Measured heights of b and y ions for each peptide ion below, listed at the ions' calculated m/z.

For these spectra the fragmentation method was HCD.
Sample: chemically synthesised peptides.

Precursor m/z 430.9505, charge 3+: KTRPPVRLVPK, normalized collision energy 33
-----
    147.1128[0.14] (y1)
    244.1656[0.29] (y2)
    386.2510[0.07] (b3)
    404.7738[0.02] (y7²⁺)
    418.2667[0.34] (b7²⁺)
    453.3002[0.09] (y8²⁺)
    474.8087[0.36] (b8²⁺)
    524.3429[1.00] (b9²⁺)
    531.3508[0.03] (y9²⁺)
    572.8693[0.19] (b10²⁺)
    581.8746[0.83] (y10²⁺)
    612.4191[0.02] (y5)
    679.4250[0.02] (b6)
    808.5403[0.02] (y7)
    905.5931[0.09] (y8)
    948.6102[0.01] (b8)
-----

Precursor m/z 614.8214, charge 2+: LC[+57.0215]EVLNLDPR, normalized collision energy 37
-----
    175.1190[0.07] (y1)
    272.1717[1.00] (y2)
    274.1220[0.11] (b2)
    403.1646[0.08] (b3)
    502.2330[0.02] (b4)
    614.3256[0.03] (y5)
    727.4097[0.06] (y6)
    826.4781[0.04] (y7)
    955.5208[0.05] (y8)
-----

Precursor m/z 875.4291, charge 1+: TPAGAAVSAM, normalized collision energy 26
-----
    199.1077[0.03] (b2)
    270.1448[0.04] (b3)
    308.1275[0.03] (y3)
    327.1663[0.06] (b4)
    398.2034[0.26] (b5)
    407.1959[0.03] (y4)
    469.2405[0.73] (b6)
    478.2330[0.03] (y5)
    549.2701[0.02] (y6)
    568.3090[1.00] (b7)
    606.2916[0.06] (y7)
    655.3409[0.32] (b8)
    677.3287[0.03] (y8)
    726.3781[0.28] (b9)
    774.3815[0.07] (y9)
-----

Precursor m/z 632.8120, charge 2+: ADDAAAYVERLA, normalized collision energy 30
-----
    187.0713[0.26] (b2)
    203.1390[0.03] (y2)
    302.0983[0.72] (b3)
    359.2401[0.12] (y3)
    373.1354[0.41] (b4)
    375.7109[0.01] (y6²⁺)
    444.1725[0.28] (b5)
    488.2827[0.24] (y4)
    515.2096[0.13] (b6)
    531.7462[0.02] (b10²⁺)
    587.3511[0.47] (y5)
    678.2729[0.04] (b7)
    750.4145[0.88] (y6)
    821.4516[1.00] (y7)
    892.4887[0.58] (y8)
    963.5258[0.12] (y9)
    1062.4851[0.03] (b10)
    1078.5527[0.10] (y10)
    1193.5797[0.01] (y11)
-----